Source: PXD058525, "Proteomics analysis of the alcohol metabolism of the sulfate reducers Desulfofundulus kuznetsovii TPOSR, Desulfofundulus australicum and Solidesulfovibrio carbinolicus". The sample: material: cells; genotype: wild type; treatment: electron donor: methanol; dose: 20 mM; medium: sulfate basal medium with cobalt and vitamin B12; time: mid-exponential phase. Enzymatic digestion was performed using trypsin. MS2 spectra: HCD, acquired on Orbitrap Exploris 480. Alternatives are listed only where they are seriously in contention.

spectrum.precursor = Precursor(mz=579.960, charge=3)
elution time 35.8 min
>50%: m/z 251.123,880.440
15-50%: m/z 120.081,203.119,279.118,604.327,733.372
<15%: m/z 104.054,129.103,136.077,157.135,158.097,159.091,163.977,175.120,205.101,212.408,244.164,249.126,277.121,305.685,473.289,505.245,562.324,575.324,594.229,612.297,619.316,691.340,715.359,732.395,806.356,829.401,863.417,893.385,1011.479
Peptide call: DKIDFIISDWNM(ox)PK (very high)
Modified residues: oxidation on M12
Molecular formula: C79H120N18O24S
Matched intensity: 21%
Source protein: Response regulator (C3Y92_11525, A0A4P6HM72)
Protein positions: 50-63
Ions assigned:
- 244.164: y2
- 505.245: y4
- 806.356: y6
- 893.385: y7
- 691.340: y11 2+
- 619.316: b5
- 732.395: b6
- 129.103: y1-H2O
- 715.359: b6-NH3
- 104.054: imm(M)
- 120.081: imm(F)
- 159.091: imm(W)
Probably co-isolated: FMFEMANIR [z=2] - y1 175.120, b2 279.118, y5 604.327, y6 733.372, y7 880.440, y8 1011.479